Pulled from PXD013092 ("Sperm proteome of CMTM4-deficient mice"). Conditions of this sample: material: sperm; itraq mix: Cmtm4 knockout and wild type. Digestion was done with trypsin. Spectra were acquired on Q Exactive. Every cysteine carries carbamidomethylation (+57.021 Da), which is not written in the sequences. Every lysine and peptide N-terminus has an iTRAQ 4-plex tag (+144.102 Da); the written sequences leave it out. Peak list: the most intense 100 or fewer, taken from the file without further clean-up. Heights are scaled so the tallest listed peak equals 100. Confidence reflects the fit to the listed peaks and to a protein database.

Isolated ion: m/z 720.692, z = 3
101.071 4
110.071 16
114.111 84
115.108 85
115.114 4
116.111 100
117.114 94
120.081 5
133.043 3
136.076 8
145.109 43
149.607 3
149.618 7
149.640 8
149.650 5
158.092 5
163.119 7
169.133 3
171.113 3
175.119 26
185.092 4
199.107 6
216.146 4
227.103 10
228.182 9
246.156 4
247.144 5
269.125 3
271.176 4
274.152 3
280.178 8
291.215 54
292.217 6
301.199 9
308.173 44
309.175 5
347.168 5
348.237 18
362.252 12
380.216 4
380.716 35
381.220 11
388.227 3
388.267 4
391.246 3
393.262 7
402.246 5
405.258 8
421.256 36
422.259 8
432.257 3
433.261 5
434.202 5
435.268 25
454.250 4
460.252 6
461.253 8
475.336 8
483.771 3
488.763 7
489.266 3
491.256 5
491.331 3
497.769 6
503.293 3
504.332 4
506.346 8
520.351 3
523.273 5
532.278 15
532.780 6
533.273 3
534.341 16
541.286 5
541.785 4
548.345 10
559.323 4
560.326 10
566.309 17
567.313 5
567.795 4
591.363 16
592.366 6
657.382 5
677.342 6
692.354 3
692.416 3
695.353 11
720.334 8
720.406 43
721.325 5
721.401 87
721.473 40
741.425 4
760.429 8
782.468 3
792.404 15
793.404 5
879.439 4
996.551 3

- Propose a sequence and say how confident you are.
  MKPDFSSAESPEMSGK (0.99)

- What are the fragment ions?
  reporter ion = 114.111, reporter ion = 115.108, reporter ion = 115.114, reporter ion = 116.111, reporter ion = 117.114, F immonium = 120.081, whole tag = 145.109, y(1)+ = 291.215, y(1)+ isotope = 292.217, y(2)+ = 348.237, b(4)++ = 380.716, b(4)++ isotope = 381.220, y(3)+ = 435.268, b(5)++ = 454.250, b(6)-H2O++ = 488.763, b(6)-H2O++ isotope = 489.266, b(6)++ = 497.769, a(2)+ = 520.351, b(7)-H2O++ = 532.278, b(7)-H2O++ isotope = 532.780, b(7)++ = 541.286, b(7)++ isotope = 541.785, b(2)+ = 548.345, y(4)+ = 566.309, y(4)+ isotope = 567.313, b(8)-H2O++ = 567.795, y(5)-H2O+ = 677.342, y(5)+ = 695.353, b(4)+ = 760.429, y(6)+ = 792.404, y(6)+ isotope = 793.404, y(7)+ = 879.439

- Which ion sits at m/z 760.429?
  For m/z 760.429, the assignment is b(4)+: the first 4 residues (MKPD), charge 1+.

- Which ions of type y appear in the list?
  y1, y2, y3, y4, y5, y6 and y7.

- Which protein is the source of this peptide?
  Dehydrogenase/reductase SDR family member 1 (Dhrs1, Q99L04), residues 219 to 234.